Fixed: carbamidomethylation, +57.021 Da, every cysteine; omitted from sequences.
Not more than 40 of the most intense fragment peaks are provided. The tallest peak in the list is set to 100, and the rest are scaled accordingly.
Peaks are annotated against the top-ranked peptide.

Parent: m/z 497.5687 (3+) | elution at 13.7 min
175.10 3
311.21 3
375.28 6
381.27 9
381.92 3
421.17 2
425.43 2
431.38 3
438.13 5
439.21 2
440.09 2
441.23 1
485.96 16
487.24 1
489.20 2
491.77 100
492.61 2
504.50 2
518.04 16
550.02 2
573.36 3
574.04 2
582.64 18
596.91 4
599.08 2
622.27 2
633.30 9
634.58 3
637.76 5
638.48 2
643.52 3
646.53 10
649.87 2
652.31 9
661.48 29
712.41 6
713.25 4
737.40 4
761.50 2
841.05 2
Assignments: 175.10 y1 +R, 375.28 y3 +AE, 633.30 y5 +EE, 761.50 y6 +K, 381.27 y6++, 518.04 y8++ +CL, 582.64 y9++ +E, 646.53 y10++ +Q, 573.36 y9-H2O++, 311.21 b3-NH3, 712.41 b6-H2O, 491.77 precursor-H2O+++, 713.25 b6-H2O 13C
Assignment: QAQECLKEEAER (0.99)
Mods: only the fixed ones | Formula: C59H99N19O24S | Calculated monoisotopic mass: 1489.6831 Da | Error: +0.8 ppm | Explained intensity: 62% | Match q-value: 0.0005 | Source protein: Small ribosomal subunit protein uS2 (rpsB, A0A136WF63) | Species: Anaerotignum neopropionicum | Precursor neutral mass: 1489.684 Da | Order taken from the database: Q1-A2, C5-L6, A10-E11

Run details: Species listed for the study: Acetobacterium wieringae and Anaerotignum neopropionicum DSM 3847. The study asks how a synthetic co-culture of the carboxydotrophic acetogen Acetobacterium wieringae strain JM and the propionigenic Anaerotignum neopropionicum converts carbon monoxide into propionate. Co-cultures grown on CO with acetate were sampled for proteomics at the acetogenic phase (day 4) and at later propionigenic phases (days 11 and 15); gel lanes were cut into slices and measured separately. Sample conditions: strain: Acetobacterium wieringae strain JM + Anaerotignum neopropionicum DSM 3847; material: cell pellet; treatment: carbon monoxide with 20 mM acetate; medium: basal medium with 1 mM formate, 0.1 g/L yeast extract, 20 mM acetate, CO/N2/CO2 (50:30:20) headspace; time: day 15; extract: SDS lysate, in-gel trypsin digest; fraction: gel slice 3. The digesting enzyme was trypsin. The fragmentation method was CID, and the measurements were made on LTQ Orbitrap. Expect fragment mass errors of up to 0.5 m/z.